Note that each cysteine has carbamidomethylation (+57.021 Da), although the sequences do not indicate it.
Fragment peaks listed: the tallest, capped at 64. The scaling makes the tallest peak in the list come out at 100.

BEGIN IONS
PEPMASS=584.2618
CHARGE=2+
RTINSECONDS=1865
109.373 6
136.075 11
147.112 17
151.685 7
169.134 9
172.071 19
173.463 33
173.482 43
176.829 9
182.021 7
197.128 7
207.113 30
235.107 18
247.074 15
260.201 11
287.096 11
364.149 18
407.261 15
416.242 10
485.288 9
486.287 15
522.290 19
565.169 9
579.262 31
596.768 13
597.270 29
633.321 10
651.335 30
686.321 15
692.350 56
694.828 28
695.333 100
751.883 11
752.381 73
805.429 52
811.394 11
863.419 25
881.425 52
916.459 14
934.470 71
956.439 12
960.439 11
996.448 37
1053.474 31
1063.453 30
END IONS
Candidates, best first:
- NGDETEDFLK (prob. 99%)
Formula: C49H74N12O21; Theoretical neutral mass: 1166.5091 Da; Error: -0.1 ppm; Matched intensity: 32%; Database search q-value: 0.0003; Protein: Dihydroorotate dehydrogenase (quinone), mitochondrial (ura3, B6JXQ5); Residues: 238-247; Precursor neutral mass: 1166.509 Da; Residues the ladder does not order: none
Peak assignments: 147.112 y1, 172.071 b2, 260.201 y2, 287.096 b3, 407.261 y3, 522.290 y4, 633.321 y5-H2O, 651.335 y5, 752.381 y6, 863.419 y7-H2O, 881.425 y7, 996.448 y8, 1053.474 y9
Looks chimeric with: AYEILSDETK, 2+, precursor 584.79. Ions: 235.107 b2, 364.149 b3, 579.262 y5, 692.350 y6, 805.429 y7, 934.470 y8

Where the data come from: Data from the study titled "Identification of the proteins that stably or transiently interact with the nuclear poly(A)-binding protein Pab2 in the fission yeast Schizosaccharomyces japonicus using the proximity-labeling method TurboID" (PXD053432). Organism of origin: Schizosaccharomyces japonicus. Proteins were cut into peptides with trypsin. Instrument: Orbitrap Fusion; fragmentation: HCD.